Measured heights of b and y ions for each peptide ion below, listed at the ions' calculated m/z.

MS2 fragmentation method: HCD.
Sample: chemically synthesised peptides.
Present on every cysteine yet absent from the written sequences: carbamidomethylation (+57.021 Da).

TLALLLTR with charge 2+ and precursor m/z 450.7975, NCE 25
175.119 1 y1
215.139 34 b2
276.167 4 y2
286.176 17 b3
343.732 1 y6 2+
389.251 12 y3
399.260 4 b4
400.274 2 y7 2+
502.335 23 y4
512.344 1 b5
615.419 24 y5
625.428 1 b6
686.456 100 y6
799.540 2 y7

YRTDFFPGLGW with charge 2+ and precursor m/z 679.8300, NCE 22
205.097 26 y1
262.119 61 y2
320.172 1 b2
375.203 4 y3
415.695 1 b6 2+
421.219 1 b3
432.224 2 y4
464.222 2 b7 2+
492.732 5 b8 2+
529.277 98 y5
536.246 2 b4
549.274 12 b9 2+
577.785 15 b10 2+
676.345 11 y6
683.315 12 b5
823.414 1 y7
830.383 100 b6
927.436 2 b7
984.457 18 b8
1039.488 1 y9
1097.542 65 b9
1154.563 36 b10

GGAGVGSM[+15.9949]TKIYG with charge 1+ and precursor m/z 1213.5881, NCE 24
581.329 4 y5
734.314 10 b9
862.409 33 b10
872.418 11 y8
975.493 100 b11
1028.508 8 y10
1138.556 53 b12

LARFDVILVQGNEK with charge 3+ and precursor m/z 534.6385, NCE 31
147.113 8 y1
185.128 1 b2
288.143 3 y5 2+
302.166 4 b5 2+
337.677 3 y6 2+
341.230 3 b3
351.700 4 b6 2+
390.198 5 y3
408.242 5 b7 2+
447.220 41 y4
464.784 3 b8 2+
488.298 1 b4
575.278 49 y5
578.348 1 b10 2+
603.325 40 b5
631.343 1 y11 2+
663.880 1 b12 2+
674.347 68 y6
702.393 100 b6
709.394 3 y12 2+
728.401 1 b13 2+
744.912 2 y13 2+
787.431 49 y7
815.477 83 b7
928.561 33 b8
1027.630 4 b9

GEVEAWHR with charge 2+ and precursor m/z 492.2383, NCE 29
175.119 44 y1
187.071 73 b2
286.140 37 b3
312.178 19 y2
349.672 18 y5 2+
399.206 87 y6 2+
463.728 15 y7 2+
486.219 19 b5
498.257 52 y3
569.294 74 y4
698.337 100 y5
797.405 52 y6

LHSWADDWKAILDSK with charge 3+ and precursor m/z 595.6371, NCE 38
147.113 26 y1
234.145 89 y2
251.150 100 b2
298.153 13 b5 2+
338.182 17 b3
349.172 23 y3
387.740 3 y7 2+
462.256 25 y4
480.779 5 y8 2+
524.262 2 b4
538.293 1 y9 2+
575.340 15 y5
595.299 6 b5
605.786 3 b10 2+
631.325 3 y11 2+
646.377 49 y6
662.328 1 b11 2+
710.326 3 b6
767.880 3 y13 2+
774.472 15 y7
825.353 10 b7
1011.432 3 b8
1075.578 2 y9
1190.605 3 y10
1261.642 6 y11

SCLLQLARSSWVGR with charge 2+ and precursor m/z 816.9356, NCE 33
175.119 56 y1
232.140 21 y2
248.070 88 b2
331.209 12 y3
361.154 100 b3
474.238 34 b4
516.291 8 y9 2+
517.288 13 y4
580.320 5 y10 2+
602.297 17 b5
604.320 11 y5
636.862 10 y11 2+
691.352 40 y6
693.404 13 y12 2+
701.369 6 b12 2+
715.381 9 b6
786.418 6 b7
918.490 7 y8
942.519 16 b8
1029.551 8 b9
1031.574 8 y9
1116.583 24 b10
1159.633 5 y10
1302.662 23 b11
1401.731 16 b12
1458.752 29 b13

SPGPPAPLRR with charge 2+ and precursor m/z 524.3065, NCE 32
175.119 66 y1
185.092 20 b2
242.114 15 b3
339.166 4 b4
355.227 5 y6 2+
403.753 90 y7 2+
432.264 100 y8 2+
480.791 57 y9 2+
541.357 7 y4
709.447 27 y6
806.500 15 y7
863.521 16 y8
873.494 28 b9